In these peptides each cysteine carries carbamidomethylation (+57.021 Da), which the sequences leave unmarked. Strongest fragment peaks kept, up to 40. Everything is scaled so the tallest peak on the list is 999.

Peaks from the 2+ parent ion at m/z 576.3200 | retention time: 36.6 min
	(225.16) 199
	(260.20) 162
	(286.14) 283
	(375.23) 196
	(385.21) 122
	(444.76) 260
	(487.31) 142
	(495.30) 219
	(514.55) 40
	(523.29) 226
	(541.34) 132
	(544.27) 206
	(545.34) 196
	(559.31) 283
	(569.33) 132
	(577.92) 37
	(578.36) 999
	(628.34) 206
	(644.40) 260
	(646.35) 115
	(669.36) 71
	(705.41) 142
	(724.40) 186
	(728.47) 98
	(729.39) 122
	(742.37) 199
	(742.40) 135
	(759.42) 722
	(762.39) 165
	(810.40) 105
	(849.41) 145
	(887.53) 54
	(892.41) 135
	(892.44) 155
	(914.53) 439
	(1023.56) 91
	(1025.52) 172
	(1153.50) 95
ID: YTKDVGIDIK
How sure: high
Mods: none; Molecular formula: C52H86N12O17; Precursor error: +1.8 ppm; Intensity explained: 30%; Backbone bonds with an ion: 6 of 9; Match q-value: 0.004; Measured neutral mass: 1150.625 Da
Peak annotations: 260.20 = y2, 375.23 = y3, 545.34 = y5, 644.40 = y6, 759.42 = y7, 887.53 = y8, 892.44 = b8, 742.40 = y7-NH3, 286.14 = int GID, 385.21 = int DVGI

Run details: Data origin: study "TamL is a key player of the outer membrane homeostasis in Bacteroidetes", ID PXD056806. Species: Flavobacterium johnsoniae. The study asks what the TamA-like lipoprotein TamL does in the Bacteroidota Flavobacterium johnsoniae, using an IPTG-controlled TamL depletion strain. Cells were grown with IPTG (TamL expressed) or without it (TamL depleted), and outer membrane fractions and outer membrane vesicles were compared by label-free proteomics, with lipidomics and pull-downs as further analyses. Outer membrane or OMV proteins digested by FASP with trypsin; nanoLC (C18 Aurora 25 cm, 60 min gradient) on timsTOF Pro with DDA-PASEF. The protein sample was treated with trypsin for digestion. For these measurements the instrument was timsTOF Pro.